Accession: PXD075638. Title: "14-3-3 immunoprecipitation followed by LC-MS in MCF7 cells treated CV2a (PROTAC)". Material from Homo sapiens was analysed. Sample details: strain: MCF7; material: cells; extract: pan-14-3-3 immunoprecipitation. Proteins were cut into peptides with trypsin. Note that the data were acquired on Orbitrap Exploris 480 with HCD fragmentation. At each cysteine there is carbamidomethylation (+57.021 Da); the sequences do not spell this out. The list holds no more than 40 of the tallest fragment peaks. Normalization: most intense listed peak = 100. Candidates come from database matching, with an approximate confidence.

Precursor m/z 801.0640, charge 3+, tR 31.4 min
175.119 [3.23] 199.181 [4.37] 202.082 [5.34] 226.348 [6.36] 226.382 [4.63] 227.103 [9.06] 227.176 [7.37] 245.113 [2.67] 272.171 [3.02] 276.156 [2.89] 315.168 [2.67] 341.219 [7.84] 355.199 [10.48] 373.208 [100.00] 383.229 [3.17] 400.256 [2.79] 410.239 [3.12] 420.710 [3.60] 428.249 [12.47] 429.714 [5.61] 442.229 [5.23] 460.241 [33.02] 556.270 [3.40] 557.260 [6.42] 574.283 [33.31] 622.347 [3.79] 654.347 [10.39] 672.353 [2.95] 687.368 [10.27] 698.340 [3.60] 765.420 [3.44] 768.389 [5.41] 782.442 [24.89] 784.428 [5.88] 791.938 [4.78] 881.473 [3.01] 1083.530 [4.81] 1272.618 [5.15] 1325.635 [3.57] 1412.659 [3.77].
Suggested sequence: HAHLSQTTLSGGQSDLGYNSLSK
Match confidence: 0.60
Measured neutral mass: 2400.170 Da
Fragment annotation: 768.39 y7 | 881.47 y8 | 1083.53 y10 | 1325.64 y13 | 1412.66 y14 | 429.71 b8-H2O²⁺